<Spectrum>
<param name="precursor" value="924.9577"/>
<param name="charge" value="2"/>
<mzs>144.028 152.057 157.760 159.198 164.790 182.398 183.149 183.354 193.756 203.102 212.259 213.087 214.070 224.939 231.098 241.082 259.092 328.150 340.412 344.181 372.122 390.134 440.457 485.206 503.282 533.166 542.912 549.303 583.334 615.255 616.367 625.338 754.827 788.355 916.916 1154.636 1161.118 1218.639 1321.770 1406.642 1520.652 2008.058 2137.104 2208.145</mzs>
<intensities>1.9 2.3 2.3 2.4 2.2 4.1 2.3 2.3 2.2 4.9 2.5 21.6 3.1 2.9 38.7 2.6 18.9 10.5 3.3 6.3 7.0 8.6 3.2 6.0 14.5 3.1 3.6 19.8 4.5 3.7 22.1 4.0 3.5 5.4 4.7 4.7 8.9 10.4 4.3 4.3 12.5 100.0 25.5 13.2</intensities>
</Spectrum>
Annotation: {"y4+": 503.282, "y5+": 616.367, "y10+": 1218.639, "b2+": 259.092, "b3+": 390.134, "y10-CH4SO+": 1154.636, "b2-H2O+": 241.082, "b3-H2O+": 372.122, "b4-H2O+": 485.206, "a2+": 231.098}
Peptide: EEMLQM(ox)QDIVLNEIK (probable)
PTMs: oxidation on M6
Monoisotopic mass: 1847.9009 Da
Share of listed intensity explained: 31%
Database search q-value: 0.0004
Protein: DNA polymerase beta (Polb, Q8K409)
Organism: Mus musculus
Residues the ladder does not order: L4-Q5, M6-V10, N12-K15

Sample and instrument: The material is from Mus musculus. Enzyme: trypsin. Acquisition instrument: Q Exactive HF. Multiply charged fragments may be listed at their singly charged m/z, since the data were charge-deconvoluted.